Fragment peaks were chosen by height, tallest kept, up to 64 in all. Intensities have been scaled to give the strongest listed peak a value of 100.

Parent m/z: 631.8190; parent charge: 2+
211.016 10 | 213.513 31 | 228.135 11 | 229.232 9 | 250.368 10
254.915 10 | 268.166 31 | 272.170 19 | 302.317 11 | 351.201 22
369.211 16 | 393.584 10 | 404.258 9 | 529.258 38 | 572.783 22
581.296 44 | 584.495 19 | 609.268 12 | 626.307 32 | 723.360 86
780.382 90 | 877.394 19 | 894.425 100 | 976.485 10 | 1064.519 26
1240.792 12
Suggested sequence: TPK[+42.0106]NGPPPC[+57.0215]PR
Conf.: confident
Modifications: acetylation on K3 and carbamidomethylation on C9; Precursor mass error: -0.2 ppm; Matched intensity: 73%; Backbone bonds with an ion: 7 of 10; From protein: Host cell factor 1 (HCFC1, P51610); Protein positions: 127-137; Organism: Homo sapiens; Neutral mass: 1261.623 Da; Order not fixed by the main ion series: P2-K3, P8-C9, P10-R11
Assigned peaks: 268.166 = internal-PK[+42.0106], 272.170 = y2, 351.201 = b3-H2O, 369.211 = b3, 529.258 = y4, 572.783 = y10-NH3++, 581.296 = y10++, 626.307 = y5, 723.360 = y6, 780.382 = y7, 877.394 = y8-NH3, 894.425 = y8

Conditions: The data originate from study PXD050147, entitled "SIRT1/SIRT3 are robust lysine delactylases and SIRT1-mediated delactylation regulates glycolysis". The sample originates from Homo sapiens. Experimental condition: strain: HepG2; material: cells; health: hepatoblastoma; genotype: wild type; extract: lysine acetylation peptide enrichment (pan anti-Kac). Protease: trypsin. Instrument: Q Exactive HF, HCD.